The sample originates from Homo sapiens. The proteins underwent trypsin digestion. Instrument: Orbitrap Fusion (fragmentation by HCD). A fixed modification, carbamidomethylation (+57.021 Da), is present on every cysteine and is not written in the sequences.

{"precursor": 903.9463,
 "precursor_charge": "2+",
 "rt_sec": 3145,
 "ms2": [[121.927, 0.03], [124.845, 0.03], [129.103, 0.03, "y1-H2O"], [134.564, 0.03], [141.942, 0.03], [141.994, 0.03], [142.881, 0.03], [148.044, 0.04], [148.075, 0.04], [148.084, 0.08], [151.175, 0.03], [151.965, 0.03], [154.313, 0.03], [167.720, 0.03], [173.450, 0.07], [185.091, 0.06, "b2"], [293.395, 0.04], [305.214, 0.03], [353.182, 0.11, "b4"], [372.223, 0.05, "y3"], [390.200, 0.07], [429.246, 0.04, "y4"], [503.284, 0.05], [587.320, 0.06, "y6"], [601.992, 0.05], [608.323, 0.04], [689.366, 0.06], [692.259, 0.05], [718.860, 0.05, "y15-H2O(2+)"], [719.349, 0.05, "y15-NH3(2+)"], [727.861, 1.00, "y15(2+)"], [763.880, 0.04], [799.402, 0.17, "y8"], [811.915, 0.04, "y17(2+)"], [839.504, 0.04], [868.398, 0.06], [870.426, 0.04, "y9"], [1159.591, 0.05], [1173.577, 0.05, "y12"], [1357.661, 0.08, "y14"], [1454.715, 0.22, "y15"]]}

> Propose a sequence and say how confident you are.
PSPAPPSTTTAPDASGPQK, confident, 99%

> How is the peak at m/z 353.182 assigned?
The annotation at m/z 353.182 is b4, which stands for the first 4 residues (PSPA), charge 1+.

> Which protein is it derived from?
Peroxisomal biogenesis factor 19 (PEX19, P40855), residues 34 to 52.

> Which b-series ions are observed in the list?
b2 and b4.